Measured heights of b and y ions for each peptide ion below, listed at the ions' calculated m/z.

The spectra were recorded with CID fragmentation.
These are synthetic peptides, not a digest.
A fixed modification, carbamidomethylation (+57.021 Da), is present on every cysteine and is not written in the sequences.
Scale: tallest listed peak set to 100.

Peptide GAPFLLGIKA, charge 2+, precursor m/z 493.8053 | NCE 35
218.150 10 y2
226.119 1 b3
251.173 1 y5^2+
331.234 1 y3
373.187 1 b4
381.250 1 y7^2+
388.255 4 y4
429.776 100 y8^2+
449.281 30 b9^2+
465.295 1 y9^2+
486.271 4 b5
501.340 1 y5
599.355 31 b6
614.424 1 y6
656.377 2 b7
761.492 1 y7
769.461 28 b8
858.545 4 y8
897.556 2 b9
929.582 1 y9

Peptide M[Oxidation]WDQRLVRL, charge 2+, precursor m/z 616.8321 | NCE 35
288.203 3 y2
328.732 1 y5^2+
334.122 3 b2
367.158 1 b5^2+
387.271 3 y3
392.761 100 y6^2+
423.700 1 b6^2+
449.149 5 b3
450.275 6 y7^2+
473.234 1 b7^2+
500.355 5 y4
543.314 4 y8^2+
551.285 19 b8^2+
656.457 1 y5
733.309 2 b5
784.515 3 y6
846.393 1 b6
899.542 1 y7
945.461 3 b7
1085.621 1 y8
1101.562 1 b8

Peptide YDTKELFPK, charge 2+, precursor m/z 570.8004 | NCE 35
244.166 20 y2
254.624 1 b4^2+
279.098 8 b2
319.145 1 b5^2+
375.687 1 b6^2+
380.145 3 b3
381.231 2 y6^2+
391.234 10 y3
431.755 100 y7^2+
449.221 1 b7^2+
489.269 14 y8^2+
497.748 1 b8^2+
504.318 11 y4
508.240 1 b4
633.361 24 y5
637.283 6 b5
750.367 7 b6
761.456 10 y6
862.503 22 y7
897.435 36 b7
977.530 3 y8
994.488 2 b8

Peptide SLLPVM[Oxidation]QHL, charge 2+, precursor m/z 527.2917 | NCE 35
201.123 22 b2
269.161 11 y2
272.631 1 y4^2+
314.207 27 b3
322.165 1 y5^2+
370.692 45 y6^2+
397.219 1 y3
411.260 1 b4
427.234 84 y7^2+
461.744 4 b8^2+
483.776 1 y8^2+
510.329 1 b5
544.255 2 y4
643.323 2 y5
657.364 1 b6
740.376 100 y6
785.423 1 b7
853.460 10 y7
922.482 1 b8
966.544 1 y8

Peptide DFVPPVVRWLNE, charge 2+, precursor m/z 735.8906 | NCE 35
262.103 1 y2
263.103 2 b2
362.171 2 b3
375.187 1 y3
458.256 1 y7^2+
459.224 1 b4
506.782 1 y8^2+
555.309 100 y9^2+
561.267 1 y4
604.843 3 y10^2+
605.343 2 b10^2+
655.345 1 b6
662.364 4 b11^2+
678.377 1 y11^2+
717.368 2 y5
754.413 2 b7
816.436 2 y6
910.515 1 b8
915.505 1 y7
1012.557 2 y8
1096.594 1 b9
1109.610 11 y9
1208.679 1 y10
1209.678 2 b10
1323.721 1 b11
1355.747 1 y11

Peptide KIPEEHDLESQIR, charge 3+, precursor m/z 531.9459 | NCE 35
170.123 1 b3^2+
175.119 1 y1
208.634 1 y3^2+
234.644 1 b4^2+
242.186 4 b2
252.150 1 y4^2+
288.203 1 y2
299.166 1 b5^2+
316.672 1 y5^2+
339.239 1 b3
367.695 2 b6^2+
373.214 1 y6^2+
416.262 2 y3
425.209 7 b7^2+
430.727 1 y7^2+
468.282 4 b4
481.751 4 b8^2+
499.257 2 y8^2+
503.294 7 y4
546.272 2 b9^2+
563.778 9 y9^2+
589.788 1 b10^2+
597.324 1 b5
628.299 1 y10^2+
632.336 8 y5
653.817 1 b11^2+
676.826 100 y11^2+
710.359 1 b12^2+
733.368 31 y12^2+
734.383 5 b6
745.420 5 y6
849.410 1 b7
860.447 5 y7
962.494 1 b8
997.506 1 y8
1091.537 1 b9
1126.549 1 y9
1178.569 1 b10
1255.591 1 y10
1306.627 1 b11
1352.644 1 y11

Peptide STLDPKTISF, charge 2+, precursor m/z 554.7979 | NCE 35
166.086 13 y1
189.087 15 b2
253.118 42 y2
298.176 1 y5^2+
302.171 4 b3
346.703 9 y6^2+
366.202 2 y3
372.200 1 b7^2+
417.198 60 b4
428.742 1 b8^2+
460.758 26 y8^2+
467.250 1 y4
472.258 22 b9^2+
511.282 3 y9^2+
514.251 1 b5
595.345 2 y5
642.346 3 b6
692.398 100 y6
743.393 4 b7
807.425 51 y7
856.477 68 b8
920.509 51 y8
943.509 47 b9

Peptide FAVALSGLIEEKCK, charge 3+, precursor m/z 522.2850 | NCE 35
218.123 1 y3^2+
219.113 12 b2
282.644 1 y4^2+
307.143 1 y2
318.181 3 b3
347.165 1 y5^2+
389.218 1 b4
403.707 1 y6^2+
435.238 1 y3
460.250 1 y7^2+
488.760 3 y8^2+
502.302 1 b5
532.276 3 y9^2+
564.281 1 y4
588.818 8 y10^2+
589.334 8 b6
624.337 24 y11^2+
629.856 1 b12^2+
673.871 100 y12^2+
693.324 1 y5
709.390 12 y13^2+
709.871 12 b13^2+
759.440 1 b8
806.408 1 y6
872.524 1 b9
919.492 1 y7
976.513 1 y8
1001.567 1 b10
1063.545 1 y9
1130.609 1 b11
1176.629 1 y10
1258.704 1 b12